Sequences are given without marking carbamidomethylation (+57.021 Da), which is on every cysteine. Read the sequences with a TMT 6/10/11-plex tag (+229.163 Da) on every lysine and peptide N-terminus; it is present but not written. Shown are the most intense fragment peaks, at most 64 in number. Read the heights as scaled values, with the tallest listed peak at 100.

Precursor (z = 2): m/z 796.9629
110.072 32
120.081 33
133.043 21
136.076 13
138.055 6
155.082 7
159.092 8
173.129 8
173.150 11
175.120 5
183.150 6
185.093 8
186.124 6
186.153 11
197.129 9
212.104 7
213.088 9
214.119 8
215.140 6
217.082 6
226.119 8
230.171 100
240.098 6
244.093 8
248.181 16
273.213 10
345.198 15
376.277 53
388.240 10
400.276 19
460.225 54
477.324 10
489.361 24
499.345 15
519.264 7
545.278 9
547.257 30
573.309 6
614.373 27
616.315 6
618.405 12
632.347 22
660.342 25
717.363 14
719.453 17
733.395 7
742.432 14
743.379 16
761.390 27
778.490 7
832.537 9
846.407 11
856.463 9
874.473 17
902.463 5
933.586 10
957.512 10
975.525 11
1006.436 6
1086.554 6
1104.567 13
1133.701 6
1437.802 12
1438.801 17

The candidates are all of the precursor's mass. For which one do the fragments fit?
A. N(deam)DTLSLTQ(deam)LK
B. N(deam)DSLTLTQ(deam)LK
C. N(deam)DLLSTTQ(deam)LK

It's B: N(deam)DSLTLTQ(deam)LK. Matches (b and y ions) = 12 for A, 15 for B and 11 for C.

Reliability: almost certain, 99%
Ion assignments: y1 = 376.28; y2 = 489.36; y3 = 618.41; y4 = 719.45; y5 = 832.54; y6 = 933.59; y8 = 1133.70; b1 = 345.20; b2 = 460.23; b3 = 547.26; b4 = 660.34; b5 = 761.39; b6 = 874.47; b7 = 975.53; b8 = 1104.57; b5-18 = 743.38; b6-18 = 856.46; b7-18 = 957.51; b8-18 = 1086.55; a3 = 519.26; a4 = 632.35; a5 = 733.40; cleaved tag = 230.17